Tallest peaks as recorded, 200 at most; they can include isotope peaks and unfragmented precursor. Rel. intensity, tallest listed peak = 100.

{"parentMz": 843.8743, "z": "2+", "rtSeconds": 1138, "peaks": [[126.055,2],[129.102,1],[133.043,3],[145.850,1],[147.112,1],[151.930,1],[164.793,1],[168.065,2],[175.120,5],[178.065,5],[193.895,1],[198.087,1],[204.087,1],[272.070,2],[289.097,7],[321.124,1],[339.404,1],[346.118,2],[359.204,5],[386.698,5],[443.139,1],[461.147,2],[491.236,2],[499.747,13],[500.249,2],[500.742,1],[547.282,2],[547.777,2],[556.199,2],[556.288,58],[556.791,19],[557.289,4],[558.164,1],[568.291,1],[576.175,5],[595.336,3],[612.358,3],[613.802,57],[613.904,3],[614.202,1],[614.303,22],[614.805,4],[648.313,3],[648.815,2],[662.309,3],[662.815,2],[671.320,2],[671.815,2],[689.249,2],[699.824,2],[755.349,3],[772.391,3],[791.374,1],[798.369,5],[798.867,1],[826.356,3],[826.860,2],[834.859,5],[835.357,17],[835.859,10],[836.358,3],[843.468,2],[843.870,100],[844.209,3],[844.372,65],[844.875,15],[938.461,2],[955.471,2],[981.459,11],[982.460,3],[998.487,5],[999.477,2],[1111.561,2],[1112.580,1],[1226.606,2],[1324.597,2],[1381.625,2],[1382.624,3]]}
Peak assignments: 175.120 [y1+] | 359.204 [y3+] | 612.358 [y5+] | 772.391 [y6+] | 998.487 [y8+] | 499.747 [y8++] | 1111.561 [y9+] | 556.288 [y9++] | 1226.606 [y10+] | 613.802 [y10++] | 671.320 [y11++] | 699.824 [y12++] | 289.097 [b2+] | 346.118 [b3+] | 461.147 [b4+] | 576.175 [b5+] | 595.336 [y5-NH3+] | 981.459 [y8-NH3+] | 491.236 [y8-NH3++] | 547.282 [y9-H2O++] | 547.777 [y9-NH3++] | 1324.597 [y11-NH3+] | 662.309 [y11-H2O++] | 1381.625 [y12-NH3+] | 755.349 [y13-NH3++] | 272.070 [b2-NH3+] | 443.139 [b4-H2O+] | 558.164 [b5-H2O+] | 133.043 [a1+] | 834.859 [prec-H2O++] | 835.357 [prec-NH3++] | 843.870 [prec++] | 500.249 [y8++ isotope] | 556.791 [y9++ isotope] | 557.289 [y9++ 2nd isotope] | 614.303 [y10++ isotope] | 614.805 [y10++ 2nd isotope] | 662.815 [y11-H2O++ isotope] | 835.859 [prec-NH3++ isotope] | 836.358 [prec-NH3++ 2nd isotope] | 844.372 [prec++ isotope] | 844.875 [prec++ 2nd isotope] | 982.460 [y8-NH3+ isotope] | 1382.624 [y12-NH3+ isotope]
Candidate peptides:
#1 C(cam)QGN(deam)DLPEC(cam)PRPSR, 99%
Chemical formula: C66H107N23O25S2 | Calculated mass: 1685.7250 Da | Error: +5.4 ppm | Intensity explained: 88% | Cleavages seen: 9 of 13 | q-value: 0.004

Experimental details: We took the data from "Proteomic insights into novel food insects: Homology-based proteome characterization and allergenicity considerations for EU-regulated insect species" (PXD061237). Sample details: material: dried whole insect powder. Cleavage enzyme: trypsin. Spectrometer: Q Exactive HF.